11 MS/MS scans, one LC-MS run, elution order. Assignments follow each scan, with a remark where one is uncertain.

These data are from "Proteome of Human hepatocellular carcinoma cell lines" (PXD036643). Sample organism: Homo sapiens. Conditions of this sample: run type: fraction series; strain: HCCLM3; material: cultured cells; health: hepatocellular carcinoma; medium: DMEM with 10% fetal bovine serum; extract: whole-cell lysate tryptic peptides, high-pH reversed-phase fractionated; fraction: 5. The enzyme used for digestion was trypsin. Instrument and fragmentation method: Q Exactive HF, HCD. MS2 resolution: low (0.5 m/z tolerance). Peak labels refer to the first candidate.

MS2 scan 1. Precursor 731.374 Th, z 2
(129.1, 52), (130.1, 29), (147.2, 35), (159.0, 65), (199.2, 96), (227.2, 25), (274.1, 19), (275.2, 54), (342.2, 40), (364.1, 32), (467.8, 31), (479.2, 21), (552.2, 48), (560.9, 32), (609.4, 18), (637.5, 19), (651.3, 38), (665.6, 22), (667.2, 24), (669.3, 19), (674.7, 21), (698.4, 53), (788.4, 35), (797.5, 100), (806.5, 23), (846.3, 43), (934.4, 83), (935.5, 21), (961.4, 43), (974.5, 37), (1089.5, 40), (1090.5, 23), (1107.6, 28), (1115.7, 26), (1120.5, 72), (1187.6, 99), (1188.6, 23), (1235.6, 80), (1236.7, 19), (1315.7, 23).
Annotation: 129.1 y1-H2O | 147.2 y1 | 159.0 immonium W | 199.2 a2 | 227.2 b2 | 275.2 y2 | 342.2 b3 | 467.8 y8²⁺ | 560.9 y9²⁺ | 609.4 y5-H2O or y10-H2O²⁺ | 637.5 a5 | 674.7 y11²⁺ | 698.4 y6 | 797.5 y7 | 934.4 y8 | 935.5 y8 isotope | 1120.5 y9 | 1187.6 b10 | 1188.6 b10 isotope | 1235.6 y10 | 1236.7 y10 isotope | 1315.7 b11
Assignment: ILDWHVANTDKK + a sodium ion in place of a proton (+21.982 Da) (site open)
Confidence in the match: 0.90
Close rivals: -
Source protein: Transaldolase (TALDO1, P37837)
Neutral mass: 1460.733 Da

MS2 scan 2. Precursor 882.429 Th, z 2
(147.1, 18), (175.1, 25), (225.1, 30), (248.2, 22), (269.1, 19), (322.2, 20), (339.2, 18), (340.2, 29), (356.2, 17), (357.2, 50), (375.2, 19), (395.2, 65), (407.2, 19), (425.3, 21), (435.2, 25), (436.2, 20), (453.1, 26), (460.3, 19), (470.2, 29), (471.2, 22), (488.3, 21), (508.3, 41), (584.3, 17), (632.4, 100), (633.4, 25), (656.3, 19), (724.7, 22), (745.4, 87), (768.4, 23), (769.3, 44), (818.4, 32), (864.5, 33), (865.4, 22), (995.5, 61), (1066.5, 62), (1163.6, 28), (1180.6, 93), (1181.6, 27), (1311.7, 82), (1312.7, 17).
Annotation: 175.1 y1 | 425.3 a4 | 435.2 b4-H2O | 453.1 b4 | 470.2 y4-H2O | 488.3 y4 | 584.3 b5 | 632.4 y6 | 633.4 y6 isotope | 656.3 y12²⁺ | 724.7 y13²⁺ | 745.4 y7 | 768.4 y14²⁺ | 769.3 b7 | 995.5 y9 | 1066.5 y10 | 1163.6 y11-NH3 | 1180.6 y11 | 1181.6 y11 isotope | 1311.7 y12 | 1312.7 y12 isotope
Assignment: LN[Deamidated]SHMNALHLGSQANR
Confidence in the match: 0.95
Close rivals: -
Source protein: Glucose-6-phosphate 1-dehydrogenase (G6PD, P11413)
Neutral mass: 1762.843 Da
Residues whose order the peaks leave open: L1-N2, L8-H9, G11-S12, Q13-N15

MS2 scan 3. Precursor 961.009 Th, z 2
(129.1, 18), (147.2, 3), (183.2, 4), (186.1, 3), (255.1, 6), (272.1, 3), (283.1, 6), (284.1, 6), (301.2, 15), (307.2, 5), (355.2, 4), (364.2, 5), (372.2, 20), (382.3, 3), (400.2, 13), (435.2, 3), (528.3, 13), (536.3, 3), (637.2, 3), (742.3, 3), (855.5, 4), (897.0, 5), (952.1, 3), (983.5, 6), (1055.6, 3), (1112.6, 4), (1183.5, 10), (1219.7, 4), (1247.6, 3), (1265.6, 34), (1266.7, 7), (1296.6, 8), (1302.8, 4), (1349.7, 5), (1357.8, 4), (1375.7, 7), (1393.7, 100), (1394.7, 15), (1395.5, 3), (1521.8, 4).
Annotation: no assignments
Assignment: unidentified
Neutral mass: 1920.003 Da

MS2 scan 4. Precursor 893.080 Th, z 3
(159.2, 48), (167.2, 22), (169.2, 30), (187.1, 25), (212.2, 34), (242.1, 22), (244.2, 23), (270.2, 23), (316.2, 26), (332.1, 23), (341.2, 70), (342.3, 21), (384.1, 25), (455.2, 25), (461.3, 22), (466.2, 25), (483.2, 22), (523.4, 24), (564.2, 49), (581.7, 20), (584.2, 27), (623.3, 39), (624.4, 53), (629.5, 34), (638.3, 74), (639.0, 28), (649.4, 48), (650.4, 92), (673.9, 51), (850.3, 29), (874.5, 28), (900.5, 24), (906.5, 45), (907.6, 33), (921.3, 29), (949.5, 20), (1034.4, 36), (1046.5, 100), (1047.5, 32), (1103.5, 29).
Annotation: no assignments
Assignment: unidentified
Neutral mass: 2676.218 Da

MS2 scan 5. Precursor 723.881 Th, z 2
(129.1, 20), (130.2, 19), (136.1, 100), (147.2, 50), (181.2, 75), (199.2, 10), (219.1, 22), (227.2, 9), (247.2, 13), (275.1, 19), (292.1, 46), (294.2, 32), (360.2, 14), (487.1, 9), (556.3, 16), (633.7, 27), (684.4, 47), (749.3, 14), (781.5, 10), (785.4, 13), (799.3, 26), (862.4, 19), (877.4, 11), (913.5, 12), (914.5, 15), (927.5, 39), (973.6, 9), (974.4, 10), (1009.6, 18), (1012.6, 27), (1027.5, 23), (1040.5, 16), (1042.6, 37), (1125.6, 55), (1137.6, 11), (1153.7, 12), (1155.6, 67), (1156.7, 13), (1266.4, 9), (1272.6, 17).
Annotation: 129.1 y1-H2O | 147.2 y1 | 275.1 b2-NH3 | 292.1 b2 | 294.2 y2 | 781.5 y7-H2O | 785.4 b6 | 799.3 y7 | 927.5 y8 | 1040.5 b9 | 1042.6 y9 | 1125.6 a10 | 1137.6 y10-H2O | 1153.7 b10 | 1155.6 y10 | 1156.7 y10 isotope | 1272.6 a11
Assignment: YQLDKDGVVLFK with a sodium ion in place of a proton (+21.982 Da) (unlocalised)
Confidence in the match: 0.90
Close rivals: -
Source protein: Protein disulfide-isomerase (P4HB, P07237)
Neutral mass: 1445.747 Da

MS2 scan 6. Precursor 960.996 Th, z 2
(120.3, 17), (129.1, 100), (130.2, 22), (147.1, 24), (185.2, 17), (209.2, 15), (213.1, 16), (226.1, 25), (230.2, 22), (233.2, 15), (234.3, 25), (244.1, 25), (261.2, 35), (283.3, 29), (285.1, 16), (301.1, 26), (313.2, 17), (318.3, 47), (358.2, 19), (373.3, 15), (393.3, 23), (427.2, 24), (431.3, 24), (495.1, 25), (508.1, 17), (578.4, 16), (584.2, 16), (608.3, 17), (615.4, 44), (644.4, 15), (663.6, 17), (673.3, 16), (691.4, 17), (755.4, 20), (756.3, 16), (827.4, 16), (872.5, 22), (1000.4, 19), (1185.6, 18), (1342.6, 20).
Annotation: 129.1 y1-H2O | 147.1 y1 | 213.1 b2-NH3 | 230.2 b2 | 244.1 y2-NH3 | 261.2 y2 | 301.1 y3-NH3 | 318.3 y3 | 393.3 b3 | 431.3 y4 | 508.1 b4 | 578.4 y5 | 615.4 b10²⁺ | 691.4 y6 | 755.4 y13-H2O²⁺ | 872.5 b7 | 1185.6 y10 | 1342.6 b11
Assignment: TKYDNLHLEDLFIGNK as its M+1 isotope
Confidence in the match: 0.99
Close rivals: -
Source protein: Nucleoside diphosphate kinase homolog 7 (NME7, Q9Y5B8)
Neutral mass: 1919.977 Da (M+1 peak)
Residues whose order the peaks leave open: T1-K2, N5-L6, L8-D10

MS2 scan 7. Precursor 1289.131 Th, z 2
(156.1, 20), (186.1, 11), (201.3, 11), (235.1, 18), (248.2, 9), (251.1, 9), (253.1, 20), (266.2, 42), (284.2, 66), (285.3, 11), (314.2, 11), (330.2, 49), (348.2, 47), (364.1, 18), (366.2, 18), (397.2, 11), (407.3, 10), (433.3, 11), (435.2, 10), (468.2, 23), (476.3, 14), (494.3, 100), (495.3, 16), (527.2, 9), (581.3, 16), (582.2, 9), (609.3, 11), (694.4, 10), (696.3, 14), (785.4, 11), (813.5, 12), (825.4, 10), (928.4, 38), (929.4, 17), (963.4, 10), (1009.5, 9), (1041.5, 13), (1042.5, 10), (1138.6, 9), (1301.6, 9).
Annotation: 235.1 b2 | 266.2 y2-H2O | 284.2 y2 | 330.2 b3-H2O | 348.2 b3 | 397.2 y3 | 433.3 a4 | 476.3 y4-H2O | 494.3 y4 | 495.3 y4 isotope | 609.3 y5 | 696.3 y6 | 785.4 a7 | 813.5 b7 | 825.4 y7 | 928.4 b8 | 929.4 b8 isotope | 1009.5 y9 | 1041.5 b9 | 1042.5 b9 isotope | 1138.6 y10 | 1301.6 y11
Assignment: FSLLSQHDISFYEALESDPLHK as its M+1 isotope
Confidence in the match: 0.98
Close rivals: -
Source protein: 2',5'-phosphodiesterase 12 (PDE12, Q6L8Q7)
Neutral mass: 2576.247 Da (M+1 peak)
Residues whose order the peaks leave open: F1-S2, L4-H7, S10-F11, A14-L15, H21-K22

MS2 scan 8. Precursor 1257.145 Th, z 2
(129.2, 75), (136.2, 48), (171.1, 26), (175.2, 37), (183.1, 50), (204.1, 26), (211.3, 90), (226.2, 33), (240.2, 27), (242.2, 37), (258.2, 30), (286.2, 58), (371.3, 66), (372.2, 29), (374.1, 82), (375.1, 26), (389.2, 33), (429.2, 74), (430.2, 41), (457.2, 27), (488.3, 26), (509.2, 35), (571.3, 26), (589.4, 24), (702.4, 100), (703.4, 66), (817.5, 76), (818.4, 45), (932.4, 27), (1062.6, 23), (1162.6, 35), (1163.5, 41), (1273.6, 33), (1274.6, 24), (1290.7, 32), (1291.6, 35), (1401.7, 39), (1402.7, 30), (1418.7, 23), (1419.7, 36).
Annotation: 136.2 immonium Y | 175.2 y1 | 242.2 b2 | 371.3 b3 | 389.2 y3 | 488.3 y4 | 571.3 y5-H2O | 589.4 y5 | 702.4 y6 | 817.5 y7 | 818.4 y7 isotope | 932.4 y8 | 1162.6 y10 | 1290.7 y11 | 1418.7 y12
Assignment: IKEPLYYWQQTEDDLTVTIR as its M+2 isotope
Confidence in the match: 0.98
Close rivals: -
Source protein: NudC domain-containing protein 1 (NUDCD1, Q96RS6)
Neutral mass: 2512.275 Da (M+2 peak)
Residues whose order the peaks leave open: I1-K2, P4-W8, T11-E12, T18-I19

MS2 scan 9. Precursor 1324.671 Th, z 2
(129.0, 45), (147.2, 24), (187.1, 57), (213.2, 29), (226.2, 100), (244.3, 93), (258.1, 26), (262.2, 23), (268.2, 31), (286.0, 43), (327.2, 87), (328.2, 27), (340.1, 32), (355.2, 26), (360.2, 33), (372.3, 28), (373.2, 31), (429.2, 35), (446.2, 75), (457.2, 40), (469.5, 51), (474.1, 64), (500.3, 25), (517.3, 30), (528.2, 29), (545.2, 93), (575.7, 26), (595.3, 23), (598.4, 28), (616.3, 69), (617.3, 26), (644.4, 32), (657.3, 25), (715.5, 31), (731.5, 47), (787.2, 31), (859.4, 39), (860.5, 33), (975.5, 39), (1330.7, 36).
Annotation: 129.0 y1-H2O | 147.2 y1 | 187.1 b2 | 226.2 y2-H2O | 244.3 y2 | 258.1 a3 | 268.2 b3-H2O | 286.0 b3 | 355.2 y3-NH3 | 372.3 y3 | 469.5 y4 | 598.4 y5-H2O | 616.3 y5 | 657.3 y11-H2O²⁺ or y11-NH3²⁺ | 731.5 y6 | 859.4 y7 | 1330.7 y11
Assignment: EGVFPDNFAVQINELDKDFPKPK as its M+1 isotope
Confidence in the match: 0.90
Close rivals: -
Source protein: CD2-associated protein (CD2AP, Q9Y5K6)
Neutral mass: 2647.327 Da (M+1 peak)
Residues whose order the peaks leave open: E1-G2, F4-I12, N13-D16

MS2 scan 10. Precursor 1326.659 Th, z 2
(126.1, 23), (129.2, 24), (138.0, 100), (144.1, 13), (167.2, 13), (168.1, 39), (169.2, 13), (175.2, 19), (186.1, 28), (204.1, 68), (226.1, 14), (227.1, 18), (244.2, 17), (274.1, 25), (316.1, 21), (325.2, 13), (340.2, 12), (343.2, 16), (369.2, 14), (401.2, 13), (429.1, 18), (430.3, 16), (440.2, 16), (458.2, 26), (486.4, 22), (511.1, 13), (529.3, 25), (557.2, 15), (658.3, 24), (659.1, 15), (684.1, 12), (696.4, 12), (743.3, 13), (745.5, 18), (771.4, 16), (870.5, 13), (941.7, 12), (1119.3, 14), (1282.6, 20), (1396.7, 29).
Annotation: 175.2 y1 | 325.2 b3-H2O | 343.2 b3 | 401.2 y3 | 440.2 b4-H2O | 458.2 b4 | 511.1 b5-H2O | 529.3 b5 | 658.3 b6 | 745.5 y6 | 771.4 b7 | 870.5 b8 | 1282.6 y10 | 1396.7 y11
Assignment: VDKDAELVAQWNYC[Carbamidomethyl]TLSQEILR as its M+1 isotope
Confidence in the match: 0.99
Close rivals: -
Source protein: Replication termination factor 2 (RTF2, Q9BY42)
Neutral mass: 2651.303 Da (M+1 peak)
Residues whose order the peaks leave open: V1-K3, A9-W11, Y13-L16, S17-E19

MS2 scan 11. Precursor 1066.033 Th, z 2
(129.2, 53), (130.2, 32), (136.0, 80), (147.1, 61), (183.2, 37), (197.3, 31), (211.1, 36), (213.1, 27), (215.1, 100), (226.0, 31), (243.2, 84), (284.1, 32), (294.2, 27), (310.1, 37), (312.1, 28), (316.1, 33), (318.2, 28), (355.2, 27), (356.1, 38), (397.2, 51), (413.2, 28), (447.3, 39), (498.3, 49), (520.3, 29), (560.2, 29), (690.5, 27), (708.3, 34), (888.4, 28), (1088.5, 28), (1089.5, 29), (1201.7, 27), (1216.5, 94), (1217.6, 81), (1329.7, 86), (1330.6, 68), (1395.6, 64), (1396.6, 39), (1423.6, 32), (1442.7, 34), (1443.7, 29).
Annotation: no assignments
Assignment: unidentified
Neutral mass: 2130.051 Da